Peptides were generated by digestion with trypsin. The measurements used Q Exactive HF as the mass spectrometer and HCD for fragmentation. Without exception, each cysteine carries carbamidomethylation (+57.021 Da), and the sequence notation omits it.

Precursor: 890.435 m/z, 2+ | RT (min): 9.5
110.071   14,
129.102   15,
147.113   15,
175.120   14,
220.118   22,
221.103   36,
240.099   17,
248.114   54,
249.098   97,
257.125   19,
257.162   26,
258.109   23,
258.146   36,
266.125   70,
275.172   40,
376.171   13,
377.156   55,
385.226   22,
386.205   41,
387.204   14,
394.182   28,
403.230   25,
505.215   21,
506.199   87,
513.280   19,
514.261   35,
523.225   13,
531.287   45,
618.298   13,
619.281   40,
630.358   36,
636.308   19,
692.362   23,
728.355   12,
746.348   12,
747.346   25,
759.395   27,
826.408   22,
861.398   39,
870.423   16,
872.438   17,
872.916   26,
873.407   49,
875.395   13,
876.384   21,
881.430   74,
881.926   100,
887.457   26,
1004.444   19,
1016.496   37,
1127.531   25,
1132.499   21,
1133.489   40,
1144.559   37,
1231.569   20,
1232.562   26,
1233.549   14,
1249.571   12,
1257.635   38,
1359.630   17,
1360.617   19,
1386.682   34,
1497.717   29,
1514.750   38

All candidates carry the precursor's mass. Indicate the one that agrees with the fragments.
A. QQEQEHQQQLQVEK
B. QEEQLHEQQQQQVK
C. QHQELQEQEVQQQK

Chosen: C (QHQELQEQEVQQQK).

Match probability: 0.99
Annotation:
881.93	p-NH3^2+
249.10	b2-NH3
506.20	b4-NH3
881.43	p-H2O^2+
266.13	b2
377.16	b3-NH3
248.11	b2-H2O
531.29	y4
386.21	y3-NH3
1133.49	b9-NH3
619.28	b5-NH3
275.17	y2
1514.75	y12
1257.64	y10
1144.56	y9
1016.50	y8
630.36	y5
258.15	y2-NH3
514.26	y4-NH3
1386.68	y11
1497.72	y12-NH3
394.18	b3
759.40	y6
887.46	y7
1232.56	b10-NH3
257.16	y2-H2O
747.35	b6-NH3
403.23	y3
1127.53	y9-NH3
258.11	int QE
826.41	y13^2+
505.22	b4-H2O
1132.50	b9-H2O
876.38	b7-NH3
1231.57	b10-H2O
1360.62	b11-NH3
636.31	b5
513.28	y4-H2O
257.13	int QQ
1004.44	b8-NH3
1359.63	b11-H2O
240.10	int QE-H2O
870.42	y7-NH3
129.10	y1-H2O
147.11	y1
110.07	imm. H
376.17	b3-H2O
523.23	b4
875.40	b7-H2O
618.30	b5-H2O
746.35	b6-H2O
1249.57	b10